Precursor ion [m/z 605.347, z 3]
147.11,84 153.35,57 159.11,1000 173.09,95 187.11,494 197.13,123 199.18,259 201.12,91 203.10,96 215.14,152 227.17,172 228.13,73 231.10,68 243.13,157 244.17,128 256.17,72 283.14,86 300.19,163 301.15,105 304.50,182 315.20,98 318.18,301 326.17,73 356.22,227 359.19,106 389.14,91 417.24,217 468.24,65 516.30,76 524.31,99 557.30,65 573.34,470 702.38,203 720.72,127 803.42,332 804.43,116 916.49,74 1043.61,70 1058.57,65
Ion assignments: 147.11: y1 +K; 318.18: y3 +NG; 417.24: y4 +V; 573.34: y6 +GV; 702.38: y7 +E; 803.42: y8 +T; 1058.57: y11 +AAL; 187.11: b2 +SV; 300.19: b3 +L; 301.15: y3-NH3; 524.31: b5-H2O; 159.11: a2; 173.09: internal-TA; 197.13: internal-LT-H2O; 199.18: internal-LL-CO; 203.10: internal-TE-CO; 215.14: internal-LT; 227.17: internal-LL; 231.10: internal-TE; 243.13: internal-LE; 256.17: internal-AAL; 356.22: internal-LLE
Candidate peptides:
- SVLLELTAALTEGVVNGK, 0.99
Mods: none | Matched intensity: 76% | Cleavages seen: 9 of 17 | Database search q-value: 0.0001 | Species: Homo sapiens | Observed mass: 1813.019 Da

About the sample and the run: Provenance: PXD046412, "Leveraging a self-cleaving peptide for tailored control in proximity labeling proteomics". The sample was sourced from Homo sapiens. Experimental condition: material: cells; extract: streptavidin pull-down of biotinylated proteins. The digestion used trypsin. Instrument | Q Exactive HF. Fragments with a clear isotope pattern were recalculated as singly charged ions.